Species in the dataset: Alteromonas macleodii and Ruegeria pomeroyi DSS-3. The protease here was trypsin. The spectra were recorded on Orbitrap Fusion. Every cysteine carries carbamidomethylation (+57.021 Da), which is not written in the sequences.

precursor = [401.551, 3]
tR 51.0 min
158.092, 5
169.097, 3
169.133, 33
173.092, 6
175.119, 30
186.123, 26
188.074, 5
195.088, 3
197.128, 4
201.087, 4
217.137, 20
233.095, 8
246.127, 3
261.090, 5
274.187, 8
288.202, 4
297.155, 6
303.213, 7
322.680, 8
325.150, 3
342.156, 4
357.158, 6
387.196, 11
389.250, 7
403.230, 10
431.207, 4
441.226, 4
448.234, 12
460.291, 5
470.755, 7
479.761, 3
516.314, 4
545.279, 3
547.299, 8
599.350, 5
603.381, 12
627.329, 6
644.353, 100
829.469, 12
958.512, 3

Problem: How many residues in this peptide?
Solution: Length: 10 residues.

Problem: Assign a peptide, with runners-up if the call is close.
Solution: IMEGKPVCIR
Confidence: 99%

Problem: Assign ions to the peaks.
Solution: 175.119: y(1), 288.202: y(2), 448.234: y(3), 547.299: y(4), 644.353: y(5), 322.680: y(5)²⁺, 829.469: y(7), 958.512: y(8), 479.761: y(8)²⁺, 545.279: y(9)²⁺, 158.092: y(1)-NH3, 431.207: y(3)-NH3, 627.329: y(5)-NH3, 470.755: y(8)-H2O²⁺, 217.137: a(2), 169.133: internal-PV-CO, 186.123: internal-GK, 197.128: internal-PV, 233.095: internal-ME-CO, 261.090: internal-ME, 357.158: internal-PVC

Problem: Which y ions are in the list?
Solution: y1, y2, y3, y4, y5, y7, y8 and y9.

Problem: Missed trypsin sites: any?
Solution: None.

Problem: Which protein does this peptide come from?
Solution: Pyruvate, phosphate dikinase (ppdK, Q5LTQ4, Ruegeria pomeroyi), residues 578 to 587.